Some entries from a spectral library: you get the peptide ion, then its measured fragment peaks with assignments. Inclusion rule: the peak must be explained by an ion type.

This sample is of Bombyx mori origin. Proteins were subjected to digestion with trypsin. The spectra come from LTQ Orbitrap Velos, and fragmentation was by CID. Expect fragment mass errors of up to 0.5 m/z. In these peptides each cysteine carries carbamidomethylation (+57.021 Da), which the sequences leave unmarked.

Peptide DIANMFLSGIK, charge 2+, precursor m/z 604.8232
201.17 0.25 = a2
389.41 0.15 = y7-H2O++
500.41 0.20 = y5-NH3
545.38 0.65 = b5
546.27 0.31 = b5 isotope
664.50 0.69 = y6
665.63 0.39 = y6 isotope
795.63 0.43 = y7
909.65 0.55 = y8
980.62 1.00 = y9
981.66 0.62 = y9 isotope
1062.60 0.60 = b10
1063.67 0.14 = b10 isotope
Conf.: 0.99

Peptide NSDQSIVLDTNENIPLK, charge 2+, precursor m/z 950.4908
357.36 0.54 = y3
358.32 0.16 = y3 isotope
470.40 0.19 = y4
513.32 0.08 = y9-H2O++
627.40 0.10 = b6-H2O
645.45 0.22 = b6
726.51 0.23 = b7-H2O
744.45 0.28 = b7
827.59 0.10 = y7
857.46 0.19 = b8
928.67 0.23 = y8
1043.69 0.49 = y9
1044.73 0.21 = y9 isotope
1156.67 1.00 = y10
1157.74 0.29 = y10 isotope
1238.67 0.10 = y11-NH3
1255.74 0.98 = y11
1256.85 0.51 = y11 isotope
1368.91 0.08 = y12
1456.01 0.14 = y13
1457.18 0.11 = y13 isotope
1525.88 0.28 = b14-H2O
1526.97 0.15 = b14-H2O isotope
1543.83 0.57 = b14
1544.83 0.44 = b14 isotope
Conf.: 0.99